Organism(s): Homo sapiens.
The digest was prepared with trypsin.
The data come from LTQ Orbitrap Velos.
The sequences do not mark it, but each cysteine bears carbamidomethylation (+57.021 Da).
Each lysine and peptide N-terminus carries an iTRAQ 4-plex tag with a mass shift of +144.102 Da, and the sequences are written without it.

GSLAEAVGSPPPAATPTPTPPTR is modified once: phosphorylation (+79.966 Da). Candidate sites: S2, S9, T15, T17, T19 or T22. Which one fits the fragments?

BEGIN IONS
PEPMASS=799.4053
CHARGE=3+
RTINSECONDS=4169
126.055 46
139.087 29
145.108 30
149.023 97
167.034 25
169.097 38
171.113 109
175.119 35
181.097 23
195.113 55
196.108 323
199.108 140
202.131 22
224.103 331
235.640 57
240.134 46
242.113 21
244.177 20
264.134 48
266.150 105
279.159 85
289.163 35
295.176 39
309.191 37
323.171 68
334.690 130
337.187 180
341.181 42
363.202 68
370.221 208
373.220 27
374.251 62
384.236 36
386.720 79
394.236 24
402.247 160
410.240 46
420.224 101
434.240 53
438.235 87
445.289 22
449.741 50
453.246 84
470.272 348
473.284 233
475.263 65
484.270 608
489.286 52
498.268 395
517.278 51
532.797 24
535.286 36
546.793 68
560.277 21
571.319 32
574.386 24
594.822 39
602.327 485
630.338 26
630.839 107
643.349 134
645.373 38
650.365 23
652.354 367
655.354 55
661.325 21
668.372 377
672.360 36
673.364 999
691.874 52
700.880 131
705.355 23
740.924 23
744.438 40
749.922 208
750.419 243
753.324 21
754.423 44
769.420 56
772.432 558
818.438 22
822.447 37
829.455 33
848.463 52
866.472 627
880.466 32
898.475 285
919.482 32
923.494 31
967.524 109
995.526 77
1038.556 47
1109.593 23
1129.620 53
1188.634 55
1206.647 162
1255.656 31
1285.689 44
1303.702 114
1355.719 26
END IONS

y13(2+) at 652.354, y14(2+) at 700.880 and y12 at 1206.647 will fit S9 but will not fit T15. Putting the modification on S9 matches b5 at 602.327, b6 at 673.364 and b7 at 772.432; putting it on S2 does not. Ion(s) y13(2+) at 652.354, y8 at 866.472 and y12 at 1206.647: match for S9, no match for T17. The answer is S9, corresponding to GSLAEAVGS[Phospho]PPPAATPTPTPPTR.

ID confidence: 99%
Ions assigned:
b6 673.364
y8 866.472
b7 772.432
b5 602.327
y6 668.372
y13(2+) 652.354
y4 470.272
b9-H3PO4 898.475
b4 473.284
internal PPAA 337.187
y12 1206.647
b3 402.247
internal TP 199.108
y13-H2O(2+) 643.349
y14(2+) 700.880
y6(2+) 334.690
y13 1303.702
internal AV 171.113
y9 967.524
internal PPA 266.150
internal PPAAT 438.235
y4-NH3 453.246
b10-H3PO4 995.526
internal PPPA 363.202
y11-NH3(2+) 546.793
y9-H2O(2+) 475.263
a3 374.251
y4(2+) 235.640
y7 769.420
internal PP 195.113
b6-H2O 655.354
y12-H2O 1188.634
internal PPPAA 434.240
y14-H2O(2+) 691.874
y8-H2O 848.463
y10 1038.556
internal PAA 240.134
y13-H2O 1285.689
b7-H2O 754.423
internal PAAT 341.181
a7 744.438
y12-H2O(2+) 594.822
internal PA 169.097
a6 645.373
b3-H2O 384.236
internal PPPAAT 535.286
b2 289.163
y1 175.119
b8 829.455
y5 571.319
intact tag 145.108
y3 373.220
y11 1109.593
internal TP-H2O 181.097
y6-H2O 650.365
a4 445.289
b1 202.131